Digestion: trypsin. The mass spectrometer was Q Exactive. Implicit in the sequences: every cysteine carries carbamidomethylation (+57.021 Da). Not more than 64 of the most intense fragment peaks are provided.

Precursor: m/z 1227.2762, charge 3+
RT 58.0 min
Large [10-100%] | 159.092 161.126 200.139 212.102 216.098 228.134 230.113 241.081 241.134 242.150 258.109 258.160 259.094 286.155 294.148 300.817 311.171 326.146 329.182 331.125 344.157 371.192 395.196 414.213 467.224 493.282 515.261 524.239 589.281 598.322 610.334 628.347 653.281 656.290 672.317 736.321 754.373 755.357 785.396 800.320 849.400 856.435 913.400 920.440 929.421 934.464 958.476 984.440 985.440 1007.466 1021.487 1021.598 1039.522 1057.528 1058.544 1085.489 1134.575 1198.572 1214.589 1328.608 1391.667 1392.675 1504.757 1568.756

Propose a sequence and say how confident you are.
  WVQTLSDQVQEELLNTQVIQELTALM[Oxidation]EETM[Oxidation]K 0.99

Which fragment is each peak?
y2 at 294.148, y3 at 395.196, y4 at 524.239, y5 at 653.281, y6 at 800.320, y7 at 913.400, y8 at 984.440, y9 at 1085.489, y10 at 1198.572, y13 at 1568.756, b2 at 286.155, b3 at 414.213, b4 at 515.261, b5 at 628.347, b9 at 1057.528, y5-CH4SO at 589.281, y6-CH4SO at 736.321, y7-CH4SO at 849.400, y8-CH4SO at 920.440, y9-CH4SO at 1021.487, y10-CH4SO at 1134.575, y12-CH4SO at 1391.667, y13-CH4SO at 1504.757, b5-H2O at 610.334, b9-H2O at 1039.522, a2 at 258.160, VQT-H2O internal at 311.171, NTQ-H2O internal at 326.146, VQT internal at 329.182, SDQ internal at 331.125, NTQ internal at 344.157, IQE internal at 371.192, immonium W at 159.092, y12-CH4SO 13C at 1392.675

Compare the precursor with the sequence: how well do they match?
Expected m/z 1227.2742; deviation +1.6 ppm.

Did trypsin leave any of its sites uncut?
No, none.

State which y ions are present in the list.
y2, y3, y4, y5, y6, y7, y8, y9, y10 and y13.